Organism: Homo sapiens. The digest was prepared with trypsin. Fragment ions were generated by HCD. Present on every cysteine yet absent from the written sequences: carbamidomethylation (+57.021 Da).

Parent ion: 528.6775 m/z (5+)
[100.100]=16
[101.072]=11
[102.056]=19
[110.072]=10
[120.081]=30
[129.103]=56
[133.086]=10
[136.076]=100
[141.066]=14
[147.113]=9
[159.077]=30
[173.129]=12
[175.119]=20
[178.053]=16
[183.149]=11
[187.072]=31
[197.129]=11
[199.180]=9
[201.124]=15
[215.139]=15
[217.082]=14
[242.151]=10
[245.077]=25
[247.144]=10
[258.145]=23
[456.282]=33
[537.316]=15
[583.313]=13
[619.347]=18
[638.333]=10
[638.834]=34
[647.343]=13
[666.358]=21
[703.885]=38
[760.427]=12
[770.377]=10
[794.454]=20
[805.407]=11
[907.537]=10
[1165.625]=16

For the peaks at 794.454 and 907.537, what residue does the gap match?
It works out to 113.083, which fits leucine or isoleucine (L/I) (residue mass 113.084).

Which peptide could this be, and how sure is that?
1. KVEVYADADEILQEEIKEYKAR (prob. 99%)

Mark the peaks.
| m/z | ion |
|---|---|
| 136.076 | imm(Y) |
| 703.885 | y11++ |
| 638.834 | y10-NH3++ |
| 456.282 | b4 |
| 187.072 | int(AD) |
| 159.077 | int(AD-CO) |
| 245.077 | int(DE) |
| 258.145 | int(KE) |
| 666.358 | y5 |
| 794.454 | y6 |
| 175.119 | y1 |
| 102.056 | imm(E) |
| 619.347 | b5 |
| 1165.625 | y9 |
| 537.316 | y4 |
| 217.082 | int(DE-CO) |
| 647.343 | y10++ |
| 583.313 | y9++ |
| 760.427 | y12++ |
| 805.407 | b7 |
| 101.072 | imm(Q) |
| 242.151 | int(LQ) |
| 907.537 | y7 |
| 638.333 | y10-H2O++ |

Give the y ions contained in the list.
y1, y4, y5, y6, y7, y9, y10, y11 and y12.